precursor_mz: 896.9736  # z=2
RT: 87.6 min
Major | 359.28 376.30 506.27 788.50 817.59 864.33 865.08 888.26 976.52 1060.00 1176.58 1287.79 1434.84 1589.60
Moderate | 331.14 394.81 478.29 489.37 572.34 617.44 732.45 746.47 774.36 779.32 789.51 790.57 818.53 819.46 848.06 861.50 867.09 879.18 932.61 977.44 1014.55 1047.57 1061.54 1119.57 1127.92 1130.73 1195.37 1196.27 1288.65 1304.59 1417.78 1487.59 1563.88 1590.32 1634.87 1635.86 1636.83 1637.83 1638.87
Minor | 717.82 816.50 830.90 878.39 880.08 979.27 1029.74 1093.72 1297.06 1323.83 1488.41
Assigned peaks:
376.30	y1
489.37	y2
617.44	y3
746.47	y4
817.59	y5
932.61	y6
1061.54	y7
1287.79	y9
1434.84	y10
359.28	b1
506.27	b2
732.45	b4
861.50	b5
976.52	b6
1047.57	b7
1176.58	b8
1304.59	b9
1417.78	b10
331.14	a1
478.29	a2
888.26	precursor-H2O++
818.53	y5 isotope
977.44	b6 isotope
1288.65	y9 isotope
Matches:
- (tmt)-EFPEEDAEQLK(tmt), probability 99%
Chemical formula: C74[13C]8H127N15[15N]2O27
Bonds covered: 9 of 10
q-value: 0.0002
Observed mass: 1791.933 Da
Order not fixed by the main ion series: P3-E4

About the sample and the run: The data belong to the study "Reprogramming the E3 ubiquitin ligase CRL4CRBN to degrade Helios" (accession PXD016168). The sample originates from Homo sapiens. Sample details: run type: fraction series; strain: Jurkat; material: cells; health: T-cell acute lymphoblastic leukemia cell line; time: 4 hours; tmt channels: vehicle (DMSO) x3, ALV1 1 µM, ALV2 1 µM; fraction: 23. The peptides result from digestion with trypsin. The mass spectrometer used was Orbitrap Fusion Lumos, with CID as the fragmentation method. The fragment scans are low resolution (about ±0.5 m/z).